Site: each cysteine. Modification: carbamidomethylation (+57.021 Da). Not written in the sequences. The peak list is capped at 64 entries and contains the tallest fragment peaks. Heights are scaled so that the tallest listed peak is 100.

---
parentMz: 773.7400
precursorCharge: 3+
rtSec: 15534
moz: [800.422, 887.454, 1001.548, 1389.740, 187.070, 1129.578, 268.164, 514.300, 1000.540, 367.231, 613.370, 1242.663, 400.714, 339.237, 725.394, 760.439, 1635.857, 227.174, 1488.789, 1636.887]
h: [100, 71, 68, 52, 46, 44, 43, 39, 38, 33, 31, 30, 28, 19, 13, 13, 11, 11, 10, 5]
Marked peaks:
  800.422 y7
  400.714 y7++
  887.454 y8
  1000.540 y9
  1129.578 y10
  1242.663 y11
  1389.740 y12
  1488.789 y13
  1635.857 y14
  1001.548 y18++
  187.070 b2
  268.164 int(PGL)
  367.231 int(PGLV)
  514.300 int(PGLVF)
  613.370 int(PGLVFV)
Peptide: DAMPGLVFVFLELSPAEAEKR
Conf.: very strong
Elemental formula: C106H167N25O31S
Calculated mass: 2318.1981 Da
Precursor error: +0.0 ppm
Matched intensity: 91%
Backbone bonds with an ion: 10 of 20
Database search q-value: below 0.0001
From protein: Gluconokinase (gnuK, Q88HE4)
Location: 97-117
Protein's organism: Pseudomonas putida
Measured neutral mass: 2318.198 Da
Stretches of unproven order: D1-A2, P4-V7, P15-R21

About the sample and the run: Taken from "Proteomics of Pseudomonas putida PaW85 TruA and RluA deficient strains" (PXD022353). The sample was prepared from Pseudomonas putida KT2440. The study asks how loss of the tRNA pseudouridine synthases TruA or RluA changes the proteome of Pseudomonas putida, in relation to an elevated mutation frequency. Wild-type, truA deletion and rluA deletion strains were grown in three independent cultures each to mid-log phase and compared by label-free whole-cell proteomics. Recorded for this sample: strain: PaW85 (KT2440 isogenic); material: whole cells; genotype: wild type; medium: M9 glucose + casamino acids; time: mid-log phase. The sample was digested using trypsin. Instrument for these spectra: LTQ Orbitrap XL.